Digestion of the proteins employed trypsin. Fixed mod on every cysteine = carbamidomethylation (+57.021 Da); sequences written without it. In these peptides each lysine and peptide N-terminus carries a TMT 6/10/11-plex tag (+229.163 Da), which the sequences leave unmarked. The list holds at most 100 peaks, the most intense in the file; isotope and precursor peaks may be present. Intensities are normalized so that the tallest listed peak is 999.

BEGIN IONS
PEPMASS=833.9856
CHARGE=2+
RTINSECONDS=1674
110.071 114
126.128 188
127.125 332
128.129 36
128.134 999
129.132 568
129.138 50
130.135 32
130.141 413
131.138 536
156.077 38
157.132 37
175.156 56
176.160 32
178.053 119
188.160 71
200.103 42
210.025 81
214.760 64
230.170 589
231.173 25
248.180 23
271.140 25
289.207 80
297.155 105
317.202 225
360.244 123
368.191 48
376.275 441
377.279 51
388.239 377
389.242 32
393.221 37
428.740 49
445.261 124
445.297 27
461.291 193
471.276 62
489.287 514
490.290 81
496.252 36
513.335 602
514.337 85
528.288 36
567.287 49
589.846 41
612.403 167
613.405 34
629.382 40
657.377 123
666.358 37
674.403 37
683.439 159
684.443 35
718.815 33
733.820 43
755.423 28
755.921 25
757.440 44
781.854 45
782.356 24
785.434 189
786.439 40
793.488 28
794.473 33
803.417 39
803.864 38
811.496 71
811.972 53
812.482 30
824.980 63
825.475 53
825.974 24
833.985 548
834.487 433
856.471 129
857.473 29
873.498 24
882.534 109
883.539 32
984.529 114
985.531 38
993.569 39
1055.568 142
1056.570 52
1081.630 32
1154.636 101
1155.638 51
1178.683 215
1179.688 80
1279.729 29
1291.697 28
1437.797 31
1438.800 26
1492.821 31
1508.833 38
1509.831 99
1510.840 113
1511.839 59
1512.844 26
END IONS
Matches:
1. SATPAQAQAVHK [confident]
Mods: only the fixed ones
Order taken from the database: none
Ions assigned:
376.275,y1
513.335,y2
612.403,y3
683.439,y4
811.496,y5
882.534,y6
1081.630,y8
1178.683,y9
589.846,y9^2
1279.729,y10
317.202,b1
388.239,b2
489.287,b3
657.377,b5
785.434,b6
856.471,b7
984.529,b8
1055.568,b9
1154.636,b10
1291.697,b11
794.473,y5-NH3
993.569,y7-NH3
471.276,b3-H2O
289.207,a1
360.244,a2
461.291,a3
629.382,a5
757.440,a6
824.980,prec-H2O^2
833.985,prec^2
200.103,AQ internal
271.140,AQA internal
297.155,PAQ internal
368.191,PAQA internal
496.252,PAQAQ internal
567.287,PAQAQA internal
110.071,imm H
230.170,cleaved tag
126.128,tag reporter
127.125,tag reporter
128.129,tag reporter
128.134,tag reporter
129.132,tag reporter
129.138,tag reporter
130.135,tag reporter
130.141,tag reporter
131.138,tag reporter
231.173,cleaved tag+i
377.279,y1+i
389.242,b2+i
490.290,b3+i
514.337,y2+i
613.405,y3+i
684.443,y4+i
786.439,b6+i
825.475,prec-H2O^2+i
825.974,prec-H2O^2+2i
834.487,prec^2+i
857.473,b7+i
883.539,y6+i
985.531,b8+i
1056.570,b9+i
1155.638,b10+i
1179.688,y9+i